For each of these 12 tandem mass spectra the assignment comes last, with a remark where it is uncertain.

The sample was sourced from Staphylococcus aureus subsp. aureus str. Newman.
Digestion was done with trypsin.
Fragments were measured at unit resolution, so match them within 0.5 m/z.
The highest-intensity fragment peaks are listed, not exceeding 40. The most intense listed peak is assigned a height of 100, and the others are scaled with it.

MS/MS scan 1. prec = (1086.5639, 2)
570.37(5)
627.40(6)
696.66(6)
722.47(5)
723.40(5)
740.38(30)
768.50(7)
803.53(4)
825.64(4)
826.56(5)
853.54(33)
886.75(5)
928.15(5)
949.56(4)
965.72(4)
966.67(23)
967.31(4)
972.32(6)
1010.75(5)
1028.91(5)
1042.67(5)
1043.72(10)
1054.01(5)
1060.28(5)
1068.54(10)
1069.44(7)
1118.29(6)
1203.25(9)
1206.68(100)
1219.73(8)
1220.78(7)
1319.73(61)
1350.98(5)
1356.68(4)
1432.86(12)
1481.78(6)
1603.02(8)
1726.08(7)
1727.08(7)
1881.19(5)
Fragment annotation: 768.50 = y6; 1010.75 = y8 +EI; 1206.68 = y10 +PV; 1319.73 = y11 +I; 1432.86 = y12 +I; 1603.02 = y14 +GL; 570.37 = b5; 627.40 = b6 +G; 740.38 = b7 +L; 853.54 = b8 +I; 966.67 = b9 +I; 722.47 = b7-H2O; 949.56 = b9-NH3; 825.64 = a8; 1726.08 = a16
Hits: {"[Delta:H(2)C(2)]-TQDQAGLIIPVEISVYEDR": 0.35}
Neutral mass: 2171.113 Da

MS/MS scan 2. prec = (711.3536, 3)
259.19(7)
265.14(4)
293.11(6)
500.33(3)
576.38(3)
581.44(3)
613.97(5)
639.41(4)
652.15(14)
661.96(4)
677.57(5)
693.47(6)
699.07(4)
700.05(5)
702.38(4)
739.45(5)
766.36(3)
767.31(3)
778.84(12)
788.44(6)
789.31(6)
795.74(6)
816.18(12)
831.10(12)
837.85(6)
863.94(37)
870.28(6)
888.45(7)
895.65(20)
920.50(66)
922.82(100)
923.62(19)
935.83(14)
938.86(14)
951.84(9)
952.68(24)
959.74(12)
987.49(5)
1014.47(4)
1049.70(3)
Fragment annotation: 778.84 = y14++; 863.94 = y16++ +GL; 920.50 = y17++ +I; 293.11 = b2 +YE; 576.38 = b5 +IGL; 581.44 = b10++; 766.36 = y7-NH3; 951.84 = b17-H2O++; 265.14 = a2
Hits: {"YEIGLFDVSHMGEIEVTGK[Label:13C(6)15N(2)]": 0.80}
Neutral mass: 2131.039 Da

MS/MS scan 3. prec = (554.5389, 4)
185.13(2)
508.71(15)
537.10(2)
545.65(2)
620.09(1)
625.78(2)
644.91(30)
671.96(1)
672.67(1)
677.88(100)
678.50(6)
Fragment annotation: 644.91 = y18+++; 677.88 = y19+++ +V; 185.13 = b2 +AI
Hits: {"AIVGQNAFSHESGIHQDGVLK[Label:13C(6)15N(2)]": 0.50}
Neutral mass: 2214.126 Da

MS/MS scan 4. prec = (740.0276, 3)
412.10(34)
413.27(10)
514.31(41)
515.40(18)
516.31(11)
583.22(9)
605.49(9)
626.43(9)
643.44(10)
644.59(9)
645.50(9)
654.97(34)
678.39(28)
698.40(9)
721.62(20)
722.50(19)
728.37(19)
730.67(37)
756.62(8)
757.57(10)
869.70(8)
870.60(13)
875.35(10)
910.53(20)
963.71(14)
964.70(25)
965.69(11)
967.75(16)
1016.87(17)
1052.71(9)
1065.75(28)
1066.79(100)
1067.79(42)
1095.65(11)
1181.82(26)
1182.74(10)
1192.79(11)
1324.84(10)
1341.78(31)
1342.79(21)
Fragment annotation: 412.10 = y7++; 910.53 = y8 +S; 1052.71 = y19++; 1095.65 = b10; 605.49 = b11++ +N; 654.97 = b12++ +V; 698.40 = b13++ +S
Hits: {"NHTNVPVVAYNVSGEYSMTK[Label:13C(6)15N(2)]": 0.60}
Neutral mass: 2217.061 Da

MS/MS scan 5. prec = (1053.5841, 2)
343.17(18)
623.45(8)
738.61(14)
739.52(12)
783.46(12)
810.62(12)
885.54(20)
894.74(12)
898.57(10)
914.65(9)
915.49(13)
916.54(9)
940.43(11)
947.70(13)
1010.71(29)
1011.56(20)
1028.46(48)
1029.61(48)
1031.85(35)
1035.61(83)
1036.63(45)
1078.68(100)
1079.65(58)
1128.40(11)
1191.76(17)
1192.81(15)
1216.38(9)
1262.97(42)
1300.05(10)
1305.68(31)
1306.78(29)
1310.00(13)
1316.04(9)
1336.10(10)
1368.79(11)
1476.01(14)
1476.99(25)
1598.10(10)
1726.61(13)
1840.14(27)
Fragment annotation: 623.45 = y5; 894.74 = y8 +GVD; 1078.68 = y10 +PS; 1191.76 = y11 +L; 1305.68 = y12 +N; 1476.01 = y14 +GL; 915.49 = b9; 1028.46 = b10 +L; 1368.79 = b14; 783.46 = b8-H2O; 898.57 = b9-NH3; 1010.71 = b10-H2O; 738.61 = y6 or y14++; 916.54 = b9 M+1; 1079.65 = y10 M+1; 1192.81 = y11 M+1; 1306.78 = y12 M+1
Hits: {"TVDALMGLNLPSGVDIEIK[Label:13C(6)15N(2)]L": 0.90}
Modifications: a heavy SILAC label on K19 | Theoretical neutral mass: 2105.1533 Da | Share of listed intensity explained: 46% | Neutral mass: 2105.154 Da

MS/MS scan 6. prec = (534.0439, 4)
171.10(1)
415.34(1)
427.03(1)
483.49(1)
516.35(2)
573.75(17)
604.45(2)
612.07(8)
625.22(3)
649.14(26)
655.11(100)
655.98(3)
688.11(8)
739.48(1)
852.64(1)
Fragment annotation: 739.48 = y6; 852.64 = y7 +L; 604.45 = y10++ +EII; 573.75 = y14+++; 612.07 = y15+++ +D; 655.11 = y16+++ +E; 688.11 = y17+++ +V; 415.34 = b4; 649.14 = y16-H2O+++
Hits: {"AVEDFK[Label:13C(6)15N(2)]DLEIILFGDEK[Label:13C(6)15N(2)]K[Label:13C(6)15N(2)]": 0.90}
Modifications: a heavy SILAC label on K6, a heavy SILAC label on K17 and a heavy SILAC label on K18 | Theoretical neutral mass: 2132.1467 Da | Share of listed intensity explained: 93% | Neutral mass: 2132.146 Da

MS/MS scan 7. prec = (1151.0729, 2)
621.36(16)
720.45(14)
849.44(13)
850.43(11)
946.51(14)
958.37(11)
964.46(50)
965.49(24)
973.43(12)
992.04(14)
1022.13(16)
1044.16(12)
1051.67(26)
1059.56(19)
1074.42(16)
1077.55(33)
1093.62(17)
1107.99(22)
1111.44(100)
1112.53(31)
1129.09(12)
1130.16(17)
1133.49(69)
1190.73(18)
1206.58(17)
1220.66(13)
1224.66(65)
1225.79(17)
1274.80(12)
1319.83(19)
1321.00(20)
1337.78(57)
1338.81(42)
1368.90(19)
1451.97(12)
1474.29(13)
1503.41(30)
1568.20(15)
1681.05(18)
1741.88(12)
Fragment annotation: 621.36 = y5; 720.45 = y6 +V; 849.44 = y7 +E; 964.46 = y8 +D; 1111.44 = y9 +F; 1224.66 = y10 +I; 1337.78 = y11 +L; 1741.88 = y15; 1077.55 = b10; 1190.73 = b11 +I; 1206.58 = y10-H2O; 1059.56 = b10-H2O; 1319.83 = b12-H2O; 946.51 = b9-H2O or y8-H2O; 1093.62 = y19++ or y9-H2O; 965.49 = y8 M+1; 1112.53 = y9 M+1; 1225.79 = y10 M+1; 1338.81 = y11 M+1
Hits: {"DITTEYGALLIFDEVMTGFR[Label:13C(6)15N(4)]": 0.90}
Modifications: a heavy SILAC label on R20 | Theoretical neutral mass: 2300.1274 Da | Share of listed intensity explained: 60% | Neutral mass: 2300.131 Da

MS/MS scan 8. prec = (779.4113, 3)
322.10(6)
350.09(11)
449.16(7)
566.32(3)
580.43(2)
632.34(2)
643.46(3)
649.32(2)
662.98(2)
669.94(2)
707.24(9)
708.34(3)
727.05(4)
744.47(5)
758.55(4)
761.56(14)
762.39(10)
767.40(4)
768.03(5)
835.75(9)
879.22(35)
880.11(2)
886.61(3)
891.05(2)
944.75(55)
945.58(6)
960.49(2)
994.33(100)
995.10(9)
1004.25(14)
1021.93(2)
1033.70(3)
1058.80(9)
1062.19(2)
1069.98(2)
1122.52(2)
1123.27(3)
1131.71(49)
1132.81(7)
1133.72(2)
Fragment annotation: 643.46 = y6; 758.55 = y7 +D; 886.61 = y8 +K; 1033.70 = y9 +F; 835.75 = y15++; 879.22 = y16++ +S; 944.75 = y17++ +M; 994.33 = y18++ +V; 1058.80 = y19++ +E; 350.09 = b2 +[Carbamidomethyl]-YE; 449.16 = b3 +V; 580.43 = b4 +M
Hits: {"[Carbamidomethyl]-YEVMSIPTLIVFKDGQPVDK": 0.80, "YE[Carbamidomethyl]VMSIPTLIVFKDGQPVDK": 0.05}
The site of the modification is ambiguous.
Neutral mass: 2335.212 Da

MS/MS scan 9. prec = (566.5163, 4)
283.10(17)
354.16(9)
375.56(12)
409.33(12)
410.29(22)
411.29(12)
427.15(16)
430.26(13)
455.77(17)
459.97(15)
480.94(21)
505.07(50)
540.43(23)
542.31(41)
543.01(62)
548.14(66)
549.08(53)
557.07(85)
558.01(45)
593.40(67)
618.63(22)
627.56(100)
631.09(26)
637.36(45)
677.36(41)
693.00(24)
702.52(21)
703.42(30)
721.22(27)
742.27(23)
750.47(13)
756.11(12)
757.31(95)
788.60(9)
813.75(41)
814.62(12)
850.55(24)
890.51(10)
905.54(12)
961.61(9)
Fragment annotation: 627.56 = y11++; 677.36 = y12++ +V; 757.31 = y13++ +C[Carbamidomethyl]; 813.75 = y14++ +I; 543.01 = y14+++; 427.15 = b4; 637.36 = b6 +PI; 750.47 = b7 +I; 455.77 = b8++ +C[Carbamidomethyl]
Hits: {"HGMTPIIC[Carbamidomethyl]VGETDEER[Label:13C(6)15N(4)]ESGK[Label:13C(6)15N(2)]": 0.90}
Modifications: carbamidomethylation on C8, a heavy SILAC label on R16 and a heavy SILAC label on K20 | Theoretical neutral mass: 2262.0375 Da | Share of listed intensity explained: 34% | Neutral mass: 2262.036 Da

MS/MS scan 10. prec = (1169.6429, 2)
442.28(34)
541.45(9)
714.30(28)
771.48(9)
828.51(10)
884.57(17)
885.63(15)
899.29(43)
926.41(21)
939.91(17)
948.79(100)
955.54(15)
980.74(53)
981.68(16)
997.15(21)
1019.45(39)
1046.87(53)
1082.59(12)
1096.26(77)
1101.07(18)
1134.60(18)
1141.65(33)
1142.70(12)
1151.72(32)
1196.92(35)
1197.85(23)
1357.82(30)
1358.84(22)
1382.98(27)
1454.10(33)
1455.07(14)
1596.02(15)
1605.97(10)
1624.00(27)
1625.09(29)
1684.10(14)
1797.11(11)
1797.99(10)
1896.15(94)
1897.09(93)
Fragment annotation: 442.28 = y4; 541.45 = y5 +V; 980.74 = y9; 1196.92 = y11 +TD; 1382.98 = y13 +AD; 1454.10 = y14 +A; 1624.00 = y16 +GI; 926.41 = y18++ +NI; 1019.45 = y19++ +W; 1101.07 = y20++ +Y; 714.30 = b5; 771.48 = b6 +G; 884.57 = b7 +I; 955.54 = b8 +A; 1141.65 = b10 +AD; 1357.82 = b12 +TD; 1684.10 = b15 +RGL; 1797.11 = b16 +L; 899.29 = b16++; 1896.15 = b17 +V; 948.79 = b17++; 997.15 = b18++ +P; 1046.87 = b19++ +V; 1605.97 = y16-H2O; 981.68 = y9 M+1; 1142.70 = b10 M+1; 1197.85 = y11 M+1; 1358.84 = b12 M+1; 1455.07 = y14 M+1; 1625.09 = y16 M+1; 1797.99 = b16 M+1; 1897.09 = b17 M+1
Hits: {"HYWNIGIAADTDRGLLVPVVK via the M+1 peak": 0.99}
Modifications: none | Theoretical neutral mass: 2336.2641 Da | Share of listed intensity explained: 84% | Neutral mass: 2337.271 Da (M+1 peak)

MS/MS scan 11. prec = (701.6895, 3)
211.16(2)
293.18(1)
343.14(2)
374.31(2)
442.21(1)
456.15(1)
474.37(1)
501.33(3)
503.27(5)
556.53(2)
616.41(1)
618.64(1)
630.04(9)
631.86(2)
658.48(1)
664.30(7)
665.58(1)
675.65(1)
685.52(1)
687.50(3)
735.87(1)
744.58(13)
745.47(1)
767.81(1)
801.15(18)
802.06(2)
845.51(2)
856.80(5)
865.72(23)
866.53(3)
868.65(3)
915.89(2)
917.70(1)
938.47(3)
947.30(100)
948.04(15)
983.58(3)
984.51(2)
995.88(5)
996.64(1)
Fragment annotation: 501.33 = y4; 664.30 = y5 +Y; 868.65 = y7 +GF; 983.58 = y8 +D; 556.53 = y9++ +K; 630.04 = y10++ +F; 687.50 = y11++ +D; 744.58 = y12++ +N; 801.15 = y13++ +I; 865.72 = y14++ +E; 947.30 = y15++ +Y; 211.16 = b2 +[Delta:H(2)C(2)]-LA; 374.31 = b3 +Y; 503.27 = b4 +E; 616.41 = b5 +I; 845.51 = b7 +ND
Hits: {"[Delta:H(2)C(2)]-LAYEINDFKDGFYNIVR": 0.80}
Neutral mass: 2102.047 Da

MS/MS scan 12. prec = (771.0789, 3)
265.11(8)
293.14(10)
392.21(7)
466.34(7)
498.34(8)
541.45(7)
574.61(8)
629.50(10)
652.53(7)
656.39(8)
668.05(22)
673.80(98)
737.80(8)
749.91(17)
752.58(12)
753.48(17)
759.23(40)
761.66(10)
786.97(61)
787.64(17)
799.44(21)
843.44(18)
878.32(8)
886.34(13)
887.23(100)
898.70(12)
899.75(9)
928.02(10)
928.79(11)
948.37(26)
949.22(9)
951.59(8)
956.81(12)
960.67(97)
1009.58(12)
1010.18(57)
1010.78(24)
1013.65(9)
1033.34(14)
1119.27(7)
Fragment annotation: 466.34 = y4; 786.97 = y14++; 843.44 = y15++ +I; 887.23 = y16++ +S; 960.67 = y17++ +M[Oxidation]; 1010.18 = y18++ +V; 673.80 = y18+++; 293.14 = b2 +YE; 392.21 = b3 +V; 951.59 = y17-H2O++; 265.11 = a2
Hits: {"YEVM[Oxidation]SIPTLIVFK[Label:13C(6)15N(2)]DGQPVDK[Label:13C(6)15N(2)]": 0.90}
Modifications: oxidation on M4, a heavy SILAC label on K13 and a heavy SILAC label on K20 | Theoretical neutral mass: 2310.2152 Da | Share of listed intensity explained: 55% | Neutral mass: 2310.215 Da